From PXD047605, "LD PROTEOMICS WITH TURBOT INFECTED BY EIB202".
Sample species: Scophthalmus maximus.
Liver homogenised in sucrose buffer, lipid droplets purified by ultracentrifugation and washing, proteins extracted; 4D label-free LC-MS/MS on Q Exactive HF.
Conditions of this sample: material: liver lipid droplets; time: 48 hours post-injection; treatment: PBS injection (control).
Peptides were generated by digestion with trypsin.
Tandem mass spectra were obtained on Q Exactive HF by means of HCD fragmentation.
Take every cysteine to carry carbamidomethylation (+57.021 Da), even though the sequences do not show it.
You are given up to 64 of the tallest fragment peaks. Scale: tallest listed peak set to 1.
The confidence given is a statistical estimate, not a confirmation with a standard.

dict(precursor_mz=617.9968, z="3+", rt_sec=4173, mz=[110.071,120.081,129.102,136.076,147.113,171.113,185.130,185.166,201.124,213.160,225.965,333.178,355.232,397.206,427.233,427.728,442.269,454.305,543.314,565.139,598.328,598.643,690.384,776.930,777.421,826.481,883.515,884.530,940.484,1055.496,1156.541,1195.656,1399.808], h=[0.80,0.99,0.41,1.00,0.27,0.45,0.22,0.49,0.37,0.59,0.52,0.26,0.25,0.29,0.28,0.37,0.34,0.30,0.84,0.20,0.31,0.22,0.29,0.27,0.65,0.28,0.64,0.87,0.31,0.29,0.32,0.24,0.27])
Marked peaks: {"120.081": "immonium F", "129.102": "y1-H2O", "136.076": "immonium Y", "147.113": "y1", "171.113": "int(AV)", "185.130": "int(LA)", "185.166": "a2", "213.160": "b2", "333.178": "y3", "355.232": "int(AIAV)", "397.206": "int(PLAD)", "543.314": "y5", "690.384": "y6", "777.421": "y7", "940.484": "y8", "1055.496": "y9", "1156.541": "y10"}
Possible sequences: {"VLAIAVETDYSFPLADK": "very strong, 99%"}
Molecular formula: C86H134N18O27
Calculated monoisotopic mass: 1850.9666 Da
Error: +1.1 ppm
Matched intensity: 56%
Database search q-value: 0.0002
Measured neutral mass: 1850.969 Da
Residues whose order the peaks leave open: V1-L2, A3-E7, P13-L14, A15-D16